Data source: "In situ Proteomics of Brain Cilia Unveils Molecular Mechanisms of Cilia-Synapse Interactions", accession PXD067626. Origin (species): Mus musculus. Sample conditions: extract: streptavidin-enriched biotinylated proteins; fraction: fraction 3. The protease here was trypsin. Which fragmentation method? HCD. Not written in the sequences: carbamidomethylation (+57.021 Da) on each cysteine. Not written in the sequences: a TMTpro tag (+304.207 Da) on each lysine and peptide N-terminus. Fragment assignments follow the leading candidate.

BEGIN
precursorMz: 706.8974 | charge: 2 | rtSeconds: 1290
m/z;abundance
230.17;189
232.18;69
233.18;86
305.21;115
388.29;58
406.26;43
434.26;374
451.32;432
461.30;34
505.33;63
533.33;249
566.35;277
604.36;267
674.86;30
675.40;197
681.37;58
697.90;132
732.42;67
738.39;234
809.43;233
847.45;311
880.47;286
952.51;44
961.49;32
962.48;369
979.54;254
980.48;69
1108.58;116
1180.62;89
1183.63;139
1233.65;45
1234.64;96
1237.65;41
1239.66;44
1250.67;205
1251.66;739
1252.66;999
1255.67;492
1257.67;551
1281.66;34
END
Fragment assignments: y1 +K = 451.32 | y2 +D = 566.35 | y3 +D = 681.37 | y4 +G = 738.39 | y5 +A = 809.43 | y6 +A = 880.47 | y7 +V = 979.54 | b1 +E = 434.26 | b2 +V = 533.33 | b3 +A = 604.36 | b4 +A = 675.40 | b5 +G = 732.42 | b6 +D = 847.45 | b7 +D = 962.48 | a1 = 406.26 | a2 = 505.33 | prec-H2O(2+) = 697.90 | whole tag = 305.21
Peptide matches: {"EVAAGDDK": "very strong"}
Explained intensity: 49%; Source protein: 14-3-3 protein zeta/delta (Ywhaz, P63101); Residues: 131-138; Organism: Mus musculus; Observed mass: 1411.780 Da; Termini: one end was not made by the enzyme